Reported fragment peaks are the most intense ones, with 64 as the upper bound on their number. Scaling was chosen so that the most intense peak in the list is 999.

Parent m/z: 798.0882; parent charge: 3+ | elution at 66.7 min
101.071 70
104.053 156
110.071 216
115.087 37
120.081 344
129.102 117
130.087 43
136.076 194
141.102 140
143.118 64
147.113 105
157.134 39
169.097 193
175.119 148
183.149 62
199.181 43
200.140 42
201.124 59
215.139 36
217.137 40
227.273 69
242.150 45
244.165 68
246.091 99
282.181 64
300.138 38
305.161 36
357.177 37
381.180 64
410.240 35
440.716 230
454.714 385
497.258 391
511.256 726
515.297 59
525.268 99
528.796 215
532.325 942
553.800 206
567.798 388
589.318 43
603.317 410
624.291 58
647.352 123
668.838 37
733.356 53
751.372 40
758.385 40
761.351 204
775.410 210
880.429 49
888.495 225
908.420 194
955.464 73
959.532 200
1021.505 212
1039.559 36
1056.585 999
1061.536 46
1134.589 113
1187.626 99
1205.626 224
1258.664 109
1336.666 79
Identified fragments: y1 175.12, y4 532.33, y5 647.35, y6 775.41, y7 888.50, y8 959.53, y9 1056.59, y9++ 528.80, y10 1187.63, y11 1258.66, b2 246.09, b5 624.29, b6 761.35, b6++ 381.18, b7 908.42, b7++ 454.71, b8 1021.51, b8++ 511.26, b9 1134.59, b9++ 567.80, b10 1205.63, b10++ 603.32, b11 1336.67, b11++ 668.84, y2-NH3 305.16, y4-NH3 515.30, y6-NH3 758.39, y9-NH3 1039.56, a6 733.36, a7 880.43, int PA-CO 141.10, int PA 169.10, int LQ 242.15, int PAL 282.18, int AMP 300.14, int LQD 357.18, int PALQ 410.24, int PALQD 525.27, Q immonium 101.07, M immonium 104.05, H immonium 110.07, F immonium 120.08
Assignment: MNLQHHFLIAMPALQDPIFR (near certain)
Modifications: none
Chemical formula: C110H170N30O26S2
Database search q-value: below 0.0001
Measured neutral mass: 2391.243 Da
Stretches of unproven order: M1-N2, L3-H5, P17-F19

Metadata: The peptides result from digestion with trypsin. Fragmentation was done with HCD.